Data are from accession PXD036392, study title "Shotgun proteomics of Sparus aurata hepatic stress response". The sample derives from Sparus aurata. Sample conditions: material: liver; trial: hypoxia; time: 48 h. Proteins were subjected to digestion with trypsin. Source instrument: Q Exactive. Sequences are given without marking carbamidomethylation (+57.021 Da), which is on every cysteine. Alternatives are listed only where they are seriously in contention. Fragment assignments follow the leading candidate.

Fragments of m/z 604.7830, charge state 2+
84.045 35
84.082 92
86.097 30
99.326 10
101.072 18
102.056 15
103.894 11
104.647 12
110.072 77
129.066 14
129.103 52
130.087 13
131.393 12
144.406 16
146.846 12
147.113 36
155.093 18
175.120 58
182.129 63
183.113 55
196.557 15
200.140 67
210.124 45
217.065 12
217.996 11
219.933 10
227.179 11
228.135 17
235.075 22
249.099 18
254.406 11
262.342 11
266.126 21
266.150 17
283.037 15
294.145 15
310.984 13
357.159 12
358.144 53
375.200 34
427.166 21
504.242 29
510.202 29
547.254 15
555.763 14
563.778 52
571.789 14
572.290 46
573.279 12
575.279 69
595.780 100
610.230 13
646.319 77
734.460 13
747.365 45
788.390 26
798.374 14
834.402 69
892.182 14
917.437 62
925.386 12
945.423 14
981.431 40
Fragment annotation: {"175.120": "y1 +R", "375.200": "y3 +AE", "504.242": "y4 +E", "575.279": "y5 +A", "646.319": "y6 +A", "747.365": "y7 +T", "834.402": "y8 +S", "981.431": "y9 +M[Oxidation]", "228.135": "b2 +QV", "917.437": "y9-CH4SO", "210.124": "b2-H2O", "357.159": "b3-H2O", "358.144": "b3-NH3", "101.072": "a1", "200.140": "a2", "595.780": "precursor-H2O^2", "84.045": "immonium E-H2O", "102.056": "immonium E"}
Suggested sequence: QVM[Oxidation]STAAEAER
Posterior probability: 99%
Chemical formula: C47H81N15O20S
Share of listed intensity explained: 45%
Bond coverage: 8 of 10
Protein: E2 ubiquitin-conjugating enzyme (ube2r2, A0A671U219)
Location: 173-183
Neutral mass: 1207.551 Da
Order not shown by the fragments: Q1-V2, A9-E10